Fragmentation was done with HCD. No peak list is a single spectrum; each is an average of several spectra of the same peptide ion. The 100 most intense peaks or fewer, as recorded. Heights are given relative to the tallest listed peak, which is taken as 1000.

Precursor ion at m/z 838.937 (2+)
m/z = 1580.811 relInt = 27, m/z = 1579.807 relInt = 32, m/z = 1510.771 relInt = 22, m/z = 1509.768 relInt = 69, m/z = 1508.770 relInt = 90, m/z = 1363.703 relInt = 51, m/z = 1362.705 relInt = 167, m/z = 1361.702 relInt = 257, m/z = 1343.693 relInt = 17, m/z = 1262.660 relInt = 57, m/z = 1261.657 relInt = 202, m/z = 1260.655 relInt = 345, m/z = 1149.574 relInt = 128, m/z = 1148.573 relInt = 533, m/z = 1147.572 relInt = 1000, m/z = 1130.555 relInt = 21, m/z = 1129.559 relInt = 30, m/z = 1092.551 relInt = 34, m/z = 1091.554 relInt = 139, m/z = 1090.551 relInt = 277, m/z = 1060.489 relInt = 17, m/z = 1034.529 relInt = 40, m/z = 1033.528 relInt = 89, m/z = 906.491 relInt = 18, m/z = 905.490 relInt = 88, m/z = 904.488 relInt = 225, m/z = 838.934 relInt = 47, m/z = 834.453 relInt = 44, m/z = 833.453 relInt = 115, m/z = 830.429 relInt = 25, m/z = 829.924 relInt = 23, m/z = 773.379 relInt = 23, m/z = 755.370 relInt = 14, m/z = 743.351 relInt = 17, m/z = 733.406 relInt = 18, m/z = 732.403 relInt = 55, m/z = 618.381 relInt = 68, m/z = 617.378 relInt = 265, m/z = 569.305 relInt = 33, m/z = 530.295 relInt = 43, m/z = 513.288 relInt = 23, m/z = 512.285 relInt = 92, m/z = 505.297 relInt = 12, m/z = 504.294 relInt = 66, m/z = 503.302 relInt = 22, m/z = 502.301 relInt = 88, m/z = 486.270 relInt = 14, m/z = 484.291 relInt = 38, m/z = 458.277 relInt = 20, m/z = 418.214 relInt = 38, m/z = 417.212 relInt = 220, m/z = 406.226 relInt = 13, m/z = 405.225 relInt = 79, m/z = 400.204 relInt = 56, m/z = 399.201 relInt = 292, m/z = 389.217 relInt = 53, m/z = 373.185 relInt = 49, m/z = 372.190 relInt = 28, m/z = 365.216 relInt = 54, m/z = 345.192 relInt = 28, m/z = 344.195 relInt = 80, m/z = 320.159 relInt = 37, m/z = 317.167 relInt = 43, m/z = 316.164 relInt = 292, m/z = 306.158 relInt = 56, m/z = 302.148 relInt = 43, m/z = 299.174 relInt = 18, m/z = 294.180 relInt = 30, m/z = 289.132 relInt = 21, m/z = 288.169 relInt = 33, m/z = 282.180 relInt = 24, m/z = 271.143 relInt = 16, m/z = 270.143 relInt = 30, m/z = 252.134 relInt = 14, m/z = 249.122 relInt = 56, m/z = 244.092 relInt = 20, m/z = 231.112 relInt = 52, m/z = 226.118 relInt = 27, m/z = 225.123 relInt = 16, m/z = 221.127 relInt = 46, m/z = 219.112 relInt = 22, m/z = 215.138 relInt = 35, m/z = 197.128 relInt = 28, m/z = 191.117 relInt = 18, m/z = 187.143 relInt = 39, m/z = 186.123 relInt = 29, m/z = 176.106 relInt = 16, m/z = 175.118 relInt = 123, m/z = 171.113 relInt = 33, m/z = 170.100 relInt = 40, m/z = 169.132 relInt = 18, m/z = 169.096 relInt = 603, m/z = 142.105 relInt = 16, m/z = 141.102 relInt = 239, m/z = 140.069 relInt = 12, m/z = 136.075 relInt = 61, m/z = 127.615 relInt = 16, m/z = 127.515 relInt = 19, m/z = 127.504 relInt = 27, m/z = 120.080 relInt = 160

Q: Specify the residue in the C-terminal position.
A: R, that is, arginine.

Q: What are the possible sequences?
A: PAFTLGGEATDIVVMR
Probability: 0.99
Runners-up: n/a

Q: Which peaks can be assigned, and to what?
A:
mz,ion
175.12,y1
306.16,y2
405.23,y3
504.29,y4
617.38,y5
732.40,y6
833.45,y7
904.49,y8
1033.53,y9
1090.55,y10
1147.57,y11
1260.66,y12
1361.70,y13
1508.77,y14
1579.81,y15
169.10,b2
316.16,b3
417.21,b4
530.30,b5
773.38,b8
1060.49,b11
289.13,y2-NH3
1129.56,y11-H2O
1343.69,y13-H2O
399.20,b4-H2O
512.29,b5-H2O
569.31,b6-H2O
755.37,b8-H2O
141.10,a2
288.17,a3
389.22,a4
502.30,a5
829.92,precursor-H2O++
838.93,precursor++
171.11,LG internal
187.14,TL-CO internal
191.12,AF-CO internal
197.13,TL-H2O internal
215.14,TL internal
219.11,AF internal
221.13,FT-CO internal
231.11,VM internal
244.09,GGE internal
249.12,FT internal
302.15,AFT-H2O internal
320.16,AFT internal
120.08,F immonium
142.11,a2 13C
170.10,b2 13C
317.17,b3 13C
400.20,b4-H2O 13C
406.23,y3 13C
418.21,b4 13C
503.30,a5 13C
505.30,y4 13C
513.29,b5-H2O 13C
618.38,y5 13C
733.41,y6 13C
830.43,precursor-H2O++ 13C
834.45,y7 13C
905.49,y8 13C
906.49,y8 13C2
1034.53,y9 13C
1091.55,y10 13C
1092.55,y10 13C2
1130.56,y11-H2O 13C
1148.57,y11 13C
1149.57,y11 13C2
1261.66,y12 13C
1262.66,y12 13C2
1362.71,y13 13C
1363.70,y13 13C2
1509.77,y14 13C
1510.77,y14 13C2
1580.81,y15 13C

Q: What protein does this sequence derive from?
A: Glutamate decarboxylase alpha (gadA, P69908), residues 407 to 422 (other genes whose proteins hold it: 1).

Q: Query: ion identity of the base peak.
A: m/z 1147.572 is identified as y11, representing the last 11 residues (GGEATDIVVMR), charge 1+.

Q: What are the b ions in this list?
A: b2, b3, b4, b5, b8 and b11.

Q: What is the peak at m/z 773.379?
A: The peak at m/z 773.379 comes from b8, that is, the first 8 residues (PAFTLGGE), charge 1+.